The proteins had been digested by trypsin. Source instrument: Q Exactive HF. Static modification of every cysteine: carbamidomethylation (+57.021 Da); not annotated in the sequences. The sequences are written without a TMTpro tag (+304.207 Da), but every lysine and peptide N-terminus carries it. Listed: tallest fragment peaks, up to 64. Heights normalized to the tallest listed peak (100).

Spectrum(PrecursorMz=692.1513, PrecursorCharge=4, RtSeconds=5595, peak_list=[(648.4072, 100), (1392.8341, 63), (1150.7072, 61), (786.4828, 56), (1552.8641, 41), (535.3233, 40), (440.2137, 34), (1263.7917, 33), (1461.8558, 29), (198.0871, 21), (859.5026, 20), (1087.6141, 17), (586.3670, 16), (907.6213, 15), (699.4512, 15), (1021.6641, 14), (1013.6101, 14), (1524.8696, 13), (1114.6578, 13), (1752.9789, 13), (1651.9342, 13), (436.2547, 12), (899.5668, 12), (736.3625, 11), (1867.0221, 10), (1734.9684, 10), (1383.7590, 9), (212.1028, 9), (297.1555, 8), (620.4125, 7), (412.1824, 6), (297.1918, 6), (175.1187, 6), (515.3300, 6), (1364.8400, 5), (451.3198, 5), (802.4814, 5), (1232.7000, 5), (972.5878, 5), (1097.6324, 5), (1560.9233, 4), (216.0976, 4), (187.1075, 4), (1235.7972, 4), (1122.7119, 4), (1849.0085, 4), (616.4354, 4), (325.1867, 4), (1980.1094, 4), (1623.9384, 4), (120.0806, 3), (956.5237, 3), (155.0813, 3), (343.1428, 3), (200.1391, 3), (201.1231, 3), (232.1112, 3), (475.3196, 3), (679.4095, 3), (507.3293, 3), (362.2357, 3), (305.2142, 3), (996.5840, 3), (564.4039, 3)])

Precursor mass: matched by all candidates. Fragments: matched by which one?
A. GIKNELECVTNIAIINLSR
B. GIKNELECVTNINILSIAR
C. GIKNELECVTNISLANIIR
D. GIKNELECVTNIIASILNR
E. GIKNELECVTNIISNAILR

Result: C, GIKNELECVTNISLANIIR. Matching the b and y ions to the spectrum gives 17 for A, 17 for B, 20 for C, 18 for D and 18 for E.

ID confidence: very high
Explained peaks: y1 at 175.1187 | y4 at 515.3300 | y5 at 586.3670 | y6 at 699.4512 | y7 at 786.4828 | y8 at 899.5668 | y9 at 1013.6101 | y10 at 1114.6578 | b1 at 362.2357 | b2 at 475.3196 | b3 at 907.6213 | b4 at 1021.6641 | b5 at 1150.7072 | b6 at 1263.7917 | b7 at 1392.8341 | b8 at 1552.8641 | b9 at 1651.9342 | b10 at 1752.9789 | b11 at 1867.0221 | b12 at 1980.1094 | y9-NH3 at 996.5840 | y10-NH3 at 1097.6324 | b10-H2O at 1734.9684 | b11-H2O at 1849.0085 | a5 at 1122.7119 | a6 at 1235.7972 | a7 at 1364.8400 | a8 at 1524.8696 | a9 at 1623.9384 | int TN-H2O at 198.0871 | int VT at 201.1231 | int TN at 216.0976 | cleaved tag at 305.2142